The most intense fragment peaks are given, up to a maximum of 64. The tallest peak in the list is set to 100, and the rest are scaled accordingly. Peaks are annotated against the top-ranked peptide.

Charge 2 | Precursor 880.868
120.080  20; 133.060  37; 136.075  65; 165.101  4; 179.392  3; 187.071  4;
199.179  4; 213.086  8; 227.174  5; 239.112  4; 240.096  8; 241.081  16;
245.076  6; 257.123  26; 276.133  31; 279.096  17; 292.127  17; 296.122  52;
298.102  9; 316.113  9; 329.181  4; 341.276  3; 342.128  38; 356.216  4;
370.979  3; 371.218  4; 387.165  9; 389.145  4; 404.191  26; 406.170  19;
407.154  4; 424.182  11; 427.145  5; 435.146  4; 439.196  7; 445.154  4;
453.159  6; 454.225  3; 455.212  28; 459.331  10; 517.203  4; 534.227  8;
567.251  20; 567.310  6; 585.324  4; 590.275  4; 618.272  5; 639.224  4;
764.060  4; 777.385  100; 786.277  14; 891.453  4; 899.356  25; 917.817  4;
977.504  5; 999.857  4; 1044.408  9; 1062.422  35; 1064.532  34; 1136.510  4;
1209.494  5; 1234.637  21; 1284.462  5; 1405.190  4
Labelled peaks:
y1 +N	133.06
y2 +Y	296.12
y3 +Q	424.18
b2 +EG	187.07
b3 +E	316.11
b4 +E	445.15
b7 +PDE	786.28
b8 +L	899.36
b9 +Y	1062.42
b10 +F	1209.49
y2-NH3	279.10
y3-H2O	406.17
y3-NH3	407.15
y4-H2O	534.23
b3-H2O	298.10
b4-H2O	427.15
b6-H2O	639.22
b9-H2O	1044.41
int. EPD	342.13
int. FQQ	404.19
int. YFQ	439.20
int. PDEL	455.21
int. YFQQ	567.25
int. PDELY	618.27
F immonium	120.08
Y immonium	136.08
Proposed sequence: EGEEPDELYFQQYN [firm, 99%]
PTMs: none
Calculated mass: 1759.7213 Da
Explained intensity: 55%
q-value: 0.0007
Termini: one end was not made by the enzyme

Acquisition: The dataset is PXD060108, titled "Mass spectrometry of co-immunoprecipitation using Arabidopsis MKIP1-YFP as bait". Organism(s): Arabidopsis thaliana. Co-immunoprecipitation with anti-YFP beads coupled to shotgun proteomics was used to identify proteins bound to the plastid protein MKIP1 in Arabidopsis lines expressing MKIP1-YFP, with untransformed wild-type (Col-0) plants as controls. Three independent experiments with multiple replicate plants were analysed separately. Soluble leaf proteins immunoprecipitated with anti-YFP µMACS beads; TCA precipitation, microwave trypsin digestion, optional Phoenix cleanup; nanoAcquity C18 90-min gradient, Q Exactive DDA top12 HCD; MaxQuant. Sample conditions: strain: Col-0; extract: anti-YFP co-immunoprecipitate. Peptides were generated by digestion with trypsin. Mass spectrometer: Q Exactive. Peaks come from MaxQuant's processed lists, in which most multiply charged fragments are given as 1+.